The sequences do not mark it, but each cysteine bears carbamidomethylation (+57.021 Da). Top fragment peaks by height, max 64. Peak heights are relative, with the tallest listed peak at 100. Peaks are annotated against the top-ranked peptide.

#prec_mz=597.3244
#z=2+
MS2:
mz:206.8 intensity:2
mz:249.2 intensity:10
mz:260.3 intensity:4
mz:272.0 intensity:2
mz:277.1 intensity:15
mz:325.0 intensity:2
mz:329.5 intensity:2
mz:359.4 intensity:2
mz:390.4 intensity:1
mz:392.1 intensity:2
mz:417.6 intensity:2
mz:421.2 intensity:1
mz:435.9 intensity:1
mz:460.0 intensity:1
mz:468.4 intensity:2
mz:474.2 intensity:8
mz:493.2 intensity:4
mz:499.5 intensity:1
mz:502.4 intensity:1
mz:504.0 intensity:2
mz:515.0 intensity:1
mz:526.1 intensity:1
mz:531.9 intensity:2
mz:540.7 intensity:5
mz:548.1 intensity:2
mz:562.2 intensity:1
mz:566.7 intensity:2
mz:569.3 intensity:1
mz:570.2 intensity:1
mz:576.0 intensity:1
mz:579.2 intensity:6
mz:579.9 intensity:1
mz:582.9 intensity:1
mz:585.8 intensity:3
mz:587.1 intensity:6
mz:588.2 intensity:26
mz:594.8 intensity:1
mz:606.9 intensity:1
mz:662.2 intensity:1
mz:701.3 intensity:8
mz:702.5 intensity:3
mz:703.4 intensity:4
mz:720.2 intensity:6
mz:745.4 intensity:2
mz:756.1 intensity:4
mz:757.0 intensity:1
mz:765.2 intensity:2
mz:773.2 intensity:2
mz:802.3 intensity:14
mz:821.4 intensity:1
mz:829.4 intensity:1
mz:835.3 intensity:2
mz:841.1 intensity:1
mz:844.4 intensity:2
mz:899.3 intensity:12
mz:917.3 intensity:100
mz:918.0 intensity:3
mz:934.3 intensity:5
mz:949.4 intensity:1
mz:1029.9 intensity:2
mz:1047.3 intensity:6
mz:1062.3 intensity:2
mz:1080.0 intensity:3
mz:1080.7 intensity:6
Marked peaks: 260.3 -> y2 +IK, 359.4 -> y3 +V, 474.2 -> y4 +D, 587.1 -> y5 +I, 701.3 -> y6 +N, 802.3 -> y7 +T, 917.3 -> y8 +D, 540.7 -> y9^2 +Y, 277.1 -> b2 +IY, 392.1 -> b3 +D, 493.2 -> b4 +T, 720.2 -> b6 +NI, 835.3 -> b7 +D, 934.3 -> b8 +V, 1047.3 -> b9 +I, 899.3 -> y8-H2O, 703.4 -> b6-NH3, 249.2 -> a2, 579.2 -> a5, 588.2 -> precursor-H2O^2, 702.5 -> y6 iso1
Proposed peptide: IYDTNIDVIK
How sure: confident
PTMs: none
Intensity explained: 77%
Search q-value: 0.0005

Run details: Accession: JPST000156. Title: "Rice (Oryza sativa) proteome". Taxonomy: Oryza sativa. Sample conditions: material: undifferentiated cultured cells; extract: tryptic digest; fraction: SCX fraction 2. enzyme=trypsin. MS instrument: LTQ Orbitrap. Fragment m/z values are accurate only to about 0.5.